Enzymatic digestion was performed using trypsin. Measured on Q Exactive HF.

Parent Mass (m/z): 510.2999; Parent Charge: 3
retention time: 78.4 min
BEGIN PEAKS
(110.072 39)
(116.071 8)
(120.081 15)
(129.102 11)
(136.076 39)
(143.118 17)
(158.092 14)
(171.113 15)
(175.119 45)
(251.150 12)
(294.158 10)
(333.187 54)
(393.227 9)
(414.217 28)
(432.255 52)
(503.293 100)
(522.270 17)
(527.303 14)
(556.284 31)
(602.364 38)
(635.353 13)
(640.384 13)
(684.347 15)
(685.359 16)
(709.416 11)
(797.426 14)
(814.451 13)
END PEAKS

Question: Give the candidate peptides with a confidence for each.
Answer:
#1 YLHLLSSIVAVGTR, probability 0.99

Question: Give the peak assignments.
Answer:
- 175.119: y1
- 333.187: y3
- 432.255: y4
- 503.293: y5
- 602.364: y6
- 414.217: b3
- 527.303: b4
- 640.384: b5
- 814.451: b7
- 158.092: y1-NH3
- 393.227: y8-NH3++
- 709.416: b6-H2O
- 143.118: internal VA-CO
- 171.113: internal VA
- 251.150: internal LH
- 110.072: Imm-H
- 136.076: Imm-Y
Looks chimeric with: GVHVEIPLQAYFR, 3+, precursor 510.28. Ions: b3 294.158, b5 522.270, b6 635.353, y5 684.347